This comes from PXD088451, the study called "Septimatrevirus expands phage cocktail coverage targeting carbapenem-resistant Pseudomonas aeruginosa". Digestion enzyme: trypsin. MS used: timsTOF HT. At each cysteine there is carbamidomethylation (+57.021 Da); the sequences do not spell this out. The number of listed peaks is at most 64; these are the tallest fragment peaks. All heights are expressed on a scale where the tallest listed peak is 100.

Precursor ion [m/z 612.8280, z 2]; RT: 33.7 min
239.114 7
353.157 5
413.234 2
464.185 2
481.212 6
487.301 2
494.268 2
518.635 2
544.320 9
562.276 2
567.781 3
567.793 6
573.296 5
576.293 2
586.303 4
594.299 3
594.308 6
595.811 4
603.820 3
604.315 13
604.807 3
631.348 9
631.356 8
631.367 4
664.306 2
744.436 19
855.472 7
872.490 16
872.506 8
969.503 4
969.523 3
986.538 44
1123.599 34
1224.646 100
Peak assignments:
* 487.301 = y4
* 544.320 = y5
* 631.356 = y6
* 744.436 = y7
* 872.490 = y8
* 986.538 = y9
* 1123.599 = y10
* 239.114 = b2
* 353.157 = b3
* 481.212 = b4
* 594.299 = b5
* 855.472 = y8-NH3
* 969.503 = y9-NH3
* 464.185 = b4-NH3
* 576.293 = b5-H2O
* 664.306 = b6-NH3
* 603.820 = precursor-H2O 2+
* 604.315 = precursor-NH3 2+
* 1224.646 = precursor
Proposed sequence: THNQLSGLAQR, confident, 99%
Mods: none; Precursor neutral mass: 1223.641 Da